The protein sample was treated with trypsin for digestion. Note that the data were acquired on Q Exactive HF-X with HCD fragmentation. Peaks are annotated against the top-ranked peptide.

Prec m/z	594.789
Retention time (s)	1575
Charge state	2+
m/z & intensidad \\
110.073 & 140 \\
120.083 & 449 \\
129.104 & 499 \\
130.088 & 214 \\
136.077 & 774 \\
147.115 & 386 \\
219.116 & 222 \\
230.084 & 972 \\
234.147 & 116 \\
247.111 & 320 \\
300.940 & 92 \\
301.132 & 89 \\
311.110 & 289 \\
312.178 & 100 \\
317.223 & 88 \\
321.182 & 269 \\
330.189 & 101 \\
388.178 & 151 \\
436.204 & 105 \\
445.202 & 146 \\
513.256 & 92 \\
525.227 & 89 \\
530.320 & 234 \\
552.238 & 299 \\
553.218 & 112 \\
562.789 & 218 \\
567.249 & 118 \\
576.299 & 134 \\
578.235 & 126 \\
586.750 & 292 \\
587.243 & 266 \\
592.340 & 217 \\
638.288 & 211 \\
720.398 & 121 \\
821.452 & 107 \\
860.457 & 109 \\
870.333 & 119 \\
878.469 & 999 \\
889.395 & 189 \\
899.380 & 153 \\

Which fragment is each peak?
147.115: y1
317.223: y3
592.340: y6
720.398: y7
821.452: y8
878.469: y9
513.256: y10++
311.110: b2
129.104: y1-H2O
130.088: y1-NH3
860.457: y9-H2O
247.111: b2-CH4SO
562.789: precursor-CH4SO++
136.077: immonium Y

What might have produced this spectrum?
YM(ox)GTQSTSGLK
Reliability: 0.99

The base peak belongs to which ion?
The peak at m/z 878.469 is assigned to y9, which represents the last 9 residues (GTQSTSGLK), charge 1+.

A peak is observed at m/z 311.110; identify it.
Peak at m/z 311.110, assigned b2: the first 2 residues (YM), charge 1+.

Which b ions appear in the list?
b2.